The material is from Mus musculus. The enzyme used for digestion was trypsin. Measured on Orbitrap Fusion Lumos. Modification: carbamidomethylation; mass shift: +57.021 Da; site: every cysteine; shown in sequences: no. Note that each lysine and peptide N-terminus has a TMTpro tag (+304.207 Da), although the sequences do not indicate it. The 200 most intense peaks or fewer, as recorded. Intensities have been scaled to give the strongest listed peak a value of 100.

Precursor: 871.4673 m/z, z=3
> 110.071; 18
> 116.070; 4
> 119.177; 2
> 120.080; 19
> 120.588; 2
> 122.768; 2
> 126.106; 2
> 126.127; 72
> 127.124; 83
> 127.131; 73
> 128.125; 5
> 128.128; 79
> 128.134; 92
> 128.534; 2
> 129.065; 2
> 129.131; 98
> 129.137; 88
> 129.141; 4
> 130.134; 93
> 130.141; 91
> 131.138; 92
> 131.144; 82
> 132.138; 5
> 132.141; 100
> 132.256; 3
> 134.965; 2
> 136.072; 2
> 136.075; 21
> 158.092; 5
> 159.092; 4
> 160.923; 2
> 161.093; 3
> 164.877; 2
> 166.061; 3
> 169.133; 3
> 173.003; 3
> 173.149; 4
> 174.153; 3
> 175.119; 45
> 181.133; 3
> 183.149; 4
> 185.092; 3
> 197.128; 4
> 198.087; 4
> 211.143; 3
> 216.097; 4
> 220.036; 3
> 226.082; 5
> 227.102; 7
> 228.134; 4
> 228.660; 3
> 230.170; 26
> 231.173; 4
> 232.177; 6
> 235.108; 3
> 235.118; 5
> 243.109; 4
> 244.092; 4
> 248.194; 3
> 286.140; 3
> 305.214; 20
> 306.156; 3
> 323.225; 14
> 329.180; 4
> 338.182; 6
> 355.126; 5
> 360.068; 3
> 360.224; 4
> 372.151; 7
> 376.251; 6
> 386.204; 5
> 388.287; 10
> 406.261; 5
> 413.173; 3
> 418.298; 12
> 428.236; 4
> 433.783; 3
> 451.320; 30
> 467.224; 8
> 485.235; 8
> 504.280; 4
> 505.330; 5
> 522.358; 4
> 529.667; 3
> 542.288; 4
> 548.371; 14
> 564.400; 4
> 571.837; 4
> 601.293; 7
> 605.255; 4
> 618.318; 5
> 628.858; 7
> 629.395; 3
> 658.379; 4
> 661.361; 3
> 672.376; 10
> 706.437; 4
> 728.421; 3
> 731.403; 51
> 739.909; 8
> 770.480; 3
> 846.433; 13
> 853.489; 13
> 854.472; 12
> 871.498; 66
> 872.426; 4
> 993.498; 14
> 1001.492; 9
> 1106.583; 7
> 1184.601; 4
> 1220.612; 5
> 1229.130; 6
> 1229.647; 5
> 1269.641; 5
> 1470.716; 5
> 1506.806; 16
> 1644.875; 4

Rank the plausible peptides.
KEFENSYIFDINTIDR - secure, 99%

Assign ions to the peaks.
132.141 is reporter ion, 129.131 is reporter ion, 130.134 is reporter ion, 128.134 is reporter ion, 131.138 is reporter ion, 130.141 is reporter ion, 129.137 is reporter ion, 127.124 is reporter ion, 131.144 is reporter ion, 128.128 is reporter ion, 127.131 is reporter ion, 126.127 is reporter ion, 731.403 is y6, 175.119 is y1, 136.075 is Y immonium, 305.214 is intact tag, 120.080 is F immonium, 1506.806 is b7, 993.498 is y8, 846.433 is y7, 672.376 is b6^2, 1106.583 is y9, 628.858 is b5^2, 601.293 is y5-NH3, 618.318 is y5, 132.138 is reporter ion, 1269.641 is y10, 1470.716 is y12, 128.125 is reporter ion, 158.092 is y1-NH3, 386.204 is y3-NH3, 129.141 is reporter ion, 504.280 is y4, 329.180 is int(INT), 571.837 is b4^2, 433.783 is b2^2

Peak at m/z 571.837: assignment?
The m/z 571.837 peak is b4^2, meaning the first 4 residues (KEFE), charge 2+.

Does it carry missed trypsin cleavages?
Missed cleavage count: 1; located after K1.